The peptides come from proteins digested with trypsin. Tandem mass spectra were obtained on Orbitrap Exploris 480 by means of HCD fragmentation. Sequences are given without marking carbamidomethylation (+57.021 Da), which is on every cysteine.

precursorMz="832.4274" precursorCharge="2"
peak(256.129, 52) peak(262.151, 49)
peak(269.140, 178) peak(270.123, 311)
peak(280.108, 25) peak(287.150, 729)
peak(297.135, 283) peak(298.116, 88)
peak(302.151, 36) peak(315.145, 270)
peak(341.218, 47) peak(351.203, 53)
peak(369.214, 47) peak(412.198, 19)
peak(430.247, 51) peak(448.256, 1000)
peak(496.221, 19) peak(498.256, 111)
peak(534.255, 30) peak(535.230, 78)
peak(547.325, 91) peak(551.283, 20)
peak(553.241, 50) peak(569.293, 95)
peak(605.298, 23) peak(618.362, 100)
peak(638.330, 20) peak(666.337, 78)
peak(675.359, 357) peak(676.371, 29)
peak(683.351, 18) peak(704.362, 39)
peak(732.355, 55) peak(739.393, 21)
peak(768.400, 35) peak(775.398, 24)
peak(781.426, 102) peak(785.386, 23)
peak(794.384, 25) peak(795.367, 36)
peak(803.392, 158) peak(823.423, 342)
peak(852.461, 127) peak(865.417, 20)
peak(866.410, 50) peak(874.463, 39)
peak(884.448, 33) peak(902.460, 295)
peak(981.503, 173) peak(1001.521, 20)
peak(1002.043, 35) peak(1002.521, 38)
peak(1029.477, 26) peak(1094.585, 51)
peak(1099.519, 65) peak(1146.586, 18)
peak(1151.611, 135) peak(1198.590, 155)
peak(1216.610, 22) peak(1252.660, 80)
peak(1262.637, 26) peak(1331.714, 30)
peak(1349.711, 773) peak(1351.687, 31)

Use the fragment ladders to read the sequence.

Precursor m/z = 832.4274, charge = 2+, neutral mass = 1662.840 Da.

The y ladder begins at 19.018 (water plus a proton) and is read from the C-terminus:
y? 351.203: +332.185 = a stretch of undetermined residues
y? 448.256: +97.053 = P
y? 547.325: +99.069 = V
y? 618.362: +71.037 = A
y? 781.426: +163.064 = Y
y? 852.461: +71.035 = A
y? 981.503: +129.042 = E
y? 1094.585: +113.082 = L/I
y? 1151.611: +57.026 = G
y? 1252.660: +101.049 = T
y? 1349.711: +97.051 = P
Subtract the last y ion from the whole peptide (MH+): 314.14 = a gap that fits Q + W (order open)

Start at 1.007 (a proton) and follow the b series from the N-terminus:
b2 315.145: +314.138 = a gap that fits Q + W (order open)
b3 412.198: +97.053 = P
b? 683.351: +271.153 = a stretch of undetermined residues
b? 1216.610: +533.259 = a stretch of undetermined residues

From these steps alone: <gap 314.138>PTGLEAYAVP<gap 332.185>. Leu and Ile weigh the same, so both are written L.

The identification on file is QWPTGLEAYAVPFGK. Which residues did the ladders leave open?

- QW: calculated 314.138, observed 314.138
- FGK: calculated 332.185, observed 332.185
Its calculated mass is 1662.841 Da, and the precursor gives 1662.840.

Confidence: 99%
Assignments: {"int. PTG": 256.13, "a2": 287.15, "b2-18": 297.14, "b2-17": 298.12, "int. PFG": 302.15, "b2": 315.15, "y3": 351.20, "int. PTGL": 369.21, "b3": 412.20, "y4-18": 430.25, "y4": 448.26, "b4-17": 496.22, "int. PTGLE": 498.26, "y5": 547.33, "b5-17": 553.24, "int. PTGLEA": 569.29, "y6": 618.36, "y13^2": 675.36, "b6": 683.35, "y14^2": 768.40, "y7": 781.43, "b7-18": 794.38, "b7-17": 795.37, "precursor-18^2": 823.42, "y8": 852.46, "b8-18": 865.42, "b8-17": 866.41, "y9": 981.50, "b9-17": 1029.48, "y10": 1094.59, "b10-18": 1099.52, "y11": 1151.61, "b11-18": 1198.59, "b11": 1216.61, "y12": 1252.66, "y13": 1349.71}